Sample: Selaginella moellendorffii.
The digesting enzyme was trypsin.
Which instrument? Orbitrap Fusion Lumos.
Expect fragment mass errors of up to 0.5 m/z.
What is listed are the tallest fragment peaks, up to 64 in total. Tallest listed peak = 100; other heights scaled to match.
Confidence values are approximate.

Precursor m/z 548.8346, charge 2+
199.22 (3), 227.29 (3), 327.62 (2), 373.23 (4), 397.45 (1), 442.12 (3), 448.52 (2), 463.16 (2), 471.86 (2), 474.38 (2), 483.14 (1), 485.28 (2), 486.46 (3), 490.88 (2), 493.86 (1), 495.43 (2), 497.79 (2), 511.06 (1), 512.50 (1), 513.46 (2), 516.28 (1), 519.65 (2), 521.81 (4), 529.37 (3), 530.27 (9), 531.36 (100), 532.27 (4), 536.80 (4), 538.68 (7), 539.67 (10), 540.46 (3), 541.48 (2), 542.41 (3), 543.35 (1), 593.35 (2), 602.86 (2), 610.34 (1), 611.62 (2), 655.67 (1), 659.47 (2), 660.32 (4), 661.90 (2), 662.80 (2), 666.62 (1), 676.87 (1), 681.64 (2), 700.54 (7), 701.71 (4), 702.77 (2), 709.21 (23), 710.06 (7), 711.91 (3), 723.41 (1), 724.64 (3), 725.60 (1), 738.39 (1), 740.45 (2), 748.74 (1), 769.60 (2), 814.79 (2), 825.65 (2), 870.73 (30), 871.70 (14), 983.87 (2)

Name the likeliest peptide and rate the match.
IIGIDVLPEK (secure)

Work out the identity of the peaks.
870.73	y8
871.70	y8 M+1
700.54	y6
701.71	y6 M+1
373.23	y3
724.64	b7
227.29	b2
486.46	y4
495.43	b5-NH3
983.87	y9
725.60	b7 M+1

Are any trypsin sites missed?
Count: 0.

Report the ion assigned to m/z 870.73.
You are looking at y8 at m/z 870.73, which corresponds to the last 8 residues (GIDVLPEK), charge 1+.

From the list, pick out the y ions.
y3, y4, y6, y8 and y9.